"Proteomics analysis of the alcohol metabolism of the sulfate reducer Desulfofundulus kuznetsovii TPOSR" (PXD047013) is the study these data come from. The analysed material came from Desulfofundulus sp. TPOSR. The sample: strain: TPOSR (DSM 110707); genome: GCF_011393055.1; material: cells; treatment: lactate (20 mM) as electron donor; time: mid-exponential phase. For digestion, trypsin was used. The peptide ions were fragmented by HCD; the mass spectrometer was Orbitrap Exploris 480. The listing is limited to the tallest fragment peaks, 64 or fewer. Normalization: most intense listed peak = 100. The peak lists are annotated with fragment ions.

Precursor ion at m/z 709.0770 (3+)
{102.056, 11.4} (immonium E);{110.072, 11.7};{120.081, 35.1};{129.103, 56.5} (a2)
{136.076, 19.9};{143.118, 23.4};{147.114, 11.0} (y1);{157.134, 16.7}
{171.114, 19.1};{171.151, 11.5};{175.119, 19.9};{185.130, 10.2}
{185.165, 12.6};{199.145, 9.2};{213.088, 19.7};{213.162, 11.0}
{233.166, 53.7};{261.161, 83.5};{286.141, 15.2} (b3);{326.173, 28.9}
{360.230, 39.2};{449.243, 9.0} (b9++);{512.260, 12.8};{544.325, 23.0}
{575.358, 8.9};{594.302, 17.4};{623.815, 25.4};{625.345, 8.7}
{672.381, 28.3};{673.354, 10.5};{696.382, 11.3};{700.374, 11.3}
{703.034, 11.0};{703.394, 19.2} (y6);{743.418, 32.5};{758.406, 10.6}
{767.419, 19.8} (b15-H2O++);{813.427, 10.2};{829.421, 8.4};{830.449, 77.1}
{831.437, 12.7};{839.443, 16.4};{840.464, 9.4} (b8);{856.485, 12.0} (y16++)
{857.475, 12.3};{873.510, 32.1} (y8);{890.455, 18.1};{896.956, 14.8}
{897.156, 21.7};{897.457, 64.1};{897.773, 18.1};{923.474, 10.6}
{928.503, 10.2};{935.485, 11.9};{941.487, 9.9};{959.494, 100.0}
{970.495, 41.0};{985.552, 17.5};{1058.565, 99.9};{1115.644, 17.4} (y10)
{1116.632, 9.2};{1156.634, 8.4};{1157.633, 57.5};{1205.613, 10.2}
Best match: GVEKGIQQGIEIGIEKGIEK
Confidence: very likely, 90%
Calculated mass: 2124.1790 Da
Precursor mass error: +14.2 ppm
Intensity explained: 14%
Precursor neutral mass: 2124.209 Da
Order taken from the database: G1-E3, G5-Q8, E11-I12, G13-I14, E15-E19